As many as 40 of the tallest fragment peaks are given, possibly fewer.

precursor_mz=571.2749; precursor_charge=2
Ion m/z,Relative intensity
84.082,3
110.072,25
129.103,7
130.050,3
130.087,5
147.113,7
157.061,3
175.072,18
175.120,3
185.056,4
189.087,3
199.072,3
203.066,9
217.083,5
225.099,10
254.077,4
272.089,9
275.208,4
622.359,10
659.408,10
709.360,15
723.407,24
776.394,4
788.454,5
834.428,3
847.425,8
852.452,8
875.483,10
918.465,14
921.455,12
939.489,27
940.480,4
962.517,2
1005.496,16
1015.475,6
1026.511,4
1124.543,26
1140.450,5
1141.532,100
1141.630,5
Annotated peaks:
147.113  y1
275.208  y2
622.359  y5
723.407  y6
852.452  y7
939.489  y8
1026.511  y9
203.066  b2
129.103  y1-H2O
130.087  y1-NH3
659.408  y6-CH4SO
788.454  y7-CH4SO
875.483  y8-CH4SO
962.517  y9-CH4SO
185.056  b2-H2O
272.089  b3-H2O
175.072  a2
84.082  imm(K-NH3)
Candidates:
- DSSETTM(+15.99)VKK (near certain, 99%)
PTMs: oxidation on M7 | Calculated mass: 1140.5333 Da | Error: +1.7 ppm | Matched intensity: 38% | Cleavages seen: 7 of 9 | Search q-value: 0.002 | Organism: Homo sapiens

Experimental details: The biological material was derived from Homo sapiens. Conditions of this sample: extract: MHC class I immunoprecipitated peptides. The samples were not digested with a protease. Spectra were acquired on orbitrap.